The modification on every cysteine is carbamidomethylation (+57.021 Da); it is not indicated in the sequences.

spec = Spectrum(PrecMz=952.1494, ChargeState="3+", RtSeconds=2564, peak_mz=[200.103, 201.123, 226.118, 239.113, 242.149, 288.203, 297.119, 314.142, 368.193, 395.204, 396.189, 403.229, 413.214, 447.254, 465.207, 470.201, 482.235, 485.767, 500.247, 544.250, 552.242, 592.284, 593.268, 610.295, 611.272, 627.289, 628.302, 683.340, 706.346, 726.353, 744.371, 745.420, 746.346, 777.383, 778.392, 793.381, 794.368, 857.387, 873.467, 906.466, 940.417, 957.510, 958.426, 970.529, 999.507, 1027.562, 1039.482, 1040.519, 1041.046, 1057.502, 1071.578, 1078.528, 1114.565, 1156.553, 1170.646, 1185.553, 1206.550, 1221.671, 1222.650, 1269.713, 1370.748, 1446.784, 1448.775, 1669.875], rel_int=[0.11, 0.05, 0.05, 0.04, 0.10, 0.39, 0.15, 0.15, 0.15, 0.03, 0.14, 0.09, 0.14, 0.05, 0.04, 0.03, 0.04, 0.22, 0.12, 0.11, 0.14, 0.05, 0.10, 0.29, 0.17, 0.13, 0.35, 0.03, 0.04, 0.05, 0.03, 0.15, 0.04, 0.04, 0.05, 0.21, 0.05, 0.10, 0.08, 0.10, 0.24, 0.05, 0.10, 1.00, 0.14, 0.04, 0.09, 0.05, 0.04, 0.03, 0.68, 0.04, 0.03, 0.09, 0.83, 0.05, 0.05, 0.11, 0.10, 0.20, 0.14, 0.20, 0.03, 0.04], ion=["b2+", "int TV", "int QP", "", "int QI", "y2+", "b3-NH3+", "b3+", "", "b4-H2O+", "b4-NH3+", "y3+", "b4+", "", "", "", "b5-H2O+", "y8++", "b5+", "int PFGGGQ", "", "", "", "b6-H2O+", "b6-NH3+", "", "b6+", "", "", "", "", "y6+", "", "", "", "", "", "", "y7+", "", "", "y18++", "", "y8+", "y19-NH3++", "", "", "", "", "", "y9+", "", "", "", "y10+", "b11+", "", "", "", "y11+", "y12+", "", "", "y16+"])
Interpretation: QANVSQPDTPFGGGQTVVTPQTQIDLR, very high, 99%
Chemical formula: C122H196N36O43
Theoretical neutral mass: 2853.4257 Da
Matched intensity: 69%
Bonds covered: 16 of 26
Precursor neutral mass: 2853.426 Da
Order not fixed by the main ion series: Q1-A2, P7-T9, P10-F11, G12-Q15, T22-I24, L26-R27

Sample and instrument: Protease: trypsin. Precursors were fragmented using HCD.